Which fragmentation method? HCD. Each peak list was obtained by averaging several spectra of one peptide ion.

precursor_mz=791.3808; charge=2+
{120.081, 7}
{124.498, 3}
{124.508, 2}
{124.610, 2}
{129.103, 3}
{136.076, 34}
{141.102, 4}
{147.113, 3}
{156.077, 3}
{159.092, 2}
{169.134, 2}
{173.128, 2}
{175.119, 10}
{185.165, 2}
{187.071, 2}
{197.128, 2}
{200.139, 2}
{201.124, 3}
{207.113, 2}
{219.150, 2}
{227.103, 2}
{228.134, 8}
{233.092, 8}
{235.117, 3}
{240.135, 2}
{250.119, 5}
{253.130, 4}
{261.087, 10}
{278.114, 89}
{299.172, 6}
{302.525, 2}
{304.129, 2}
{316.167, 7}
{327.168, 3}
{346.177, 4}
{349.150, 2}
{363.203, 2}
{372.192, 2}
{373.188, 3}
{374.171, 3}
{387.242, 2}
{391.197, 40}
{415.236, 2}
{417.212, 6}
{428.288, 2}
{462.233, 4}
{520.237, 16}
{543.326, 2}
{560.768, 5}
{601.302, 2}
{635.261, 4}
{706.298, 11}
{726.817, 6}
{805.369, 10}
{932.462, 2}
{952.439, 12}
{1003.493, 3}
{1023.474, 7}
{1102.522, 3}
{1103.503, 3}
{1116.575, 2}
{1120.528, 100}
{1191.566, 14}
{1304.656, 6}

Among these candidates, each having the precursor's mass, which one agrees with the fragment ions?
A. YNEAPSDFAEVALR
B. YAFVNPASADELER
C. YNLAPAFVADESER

C
Series b and y, matched ions: 3 for A, 2 for B and 14 for C.

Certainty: 99%
Annotated peaks:
y1: 175.119
y4: 520.237
y5: 635.261
y6: 706.298
y7: 805.369
y8: 952.439
y9: 1023.474
y10: 1120.528
y10(2+): 560.768
y12: 1304.656
b2: 278.114
b3: 391.197
b4: 462.233
b11: 1191.566
y10-H2O: 1102.522
y10-NH3: 1103.503
b2-NH3: 261.087
b3-H2O: 373.188
b3-NH3: 374.171
a2: 250.119
a3: 363.203
internal AD: 187.071
internal NL-CO: 200.139
internal NL: 228.134
internal APA: 240.135
internal NLA: 299.172
internal PAF: 316.167
internal PAFV: 415.236
internal PAFVAD: 601.302
immonium F: 120.081
immonium Y: 136.076